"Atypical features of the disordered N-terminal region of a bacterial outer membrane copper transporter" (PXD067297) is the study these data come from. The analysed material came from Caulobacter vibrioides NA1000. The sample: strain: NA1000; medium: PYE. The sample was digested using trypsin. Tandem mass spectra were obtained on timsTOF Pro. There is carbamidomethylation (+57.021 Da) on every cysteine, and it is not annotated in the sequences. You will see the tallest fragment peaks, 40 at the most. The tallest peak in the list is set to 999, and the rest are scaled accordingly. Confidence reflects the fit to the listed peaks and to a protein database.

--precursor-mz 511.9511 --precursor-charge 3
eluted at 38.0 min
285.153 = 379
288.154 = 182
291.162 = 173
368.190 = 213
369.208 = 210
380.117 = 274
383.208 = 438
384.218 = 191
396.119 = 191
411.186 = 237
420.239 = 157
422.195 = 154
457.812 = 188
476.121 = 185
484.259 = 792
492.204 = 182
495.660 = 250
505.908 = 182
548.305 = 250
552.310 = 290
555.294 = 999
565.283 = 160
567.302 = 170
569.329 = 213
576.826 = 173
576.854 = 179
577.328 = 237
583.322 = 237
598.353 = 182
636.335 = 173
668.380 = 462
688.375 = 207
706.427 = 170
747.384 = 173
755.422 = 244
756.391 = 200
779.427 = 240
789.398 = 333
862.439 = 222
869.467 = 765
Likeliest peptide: GPNIGLINSLATHAR 99%
Modified residues: none | Elemental formula: C66H112N22O20 | Calculated monoisotopic mass: 1532.8423 Da | Precursor mass error: -7.1 ppm | Protein: DNA-directed RNA polymerase subunit beta (rpoB, B8GZW7) | Protein positions: 574-588 | Precursor neutral mass: 1532.831 Da | Specificity: one end was not made by the enzyme | Stretches of unproven order: G1-I4, H13-R15
Matched peaks: 285.153 internal NIG; 369.208 y7-H2O 2+; 383.208 y3; 422.195 b5-NH3; 484.259 y4; 548.305 y10 2+; 552.310 b6; 555.294 y5; 576.826 y11 2+; 577.328 y11 2+ M+1; 636.335 b13-NH3 2+; 668.380 y6; 755.422 y7; 779.427 b8; 869.467 y8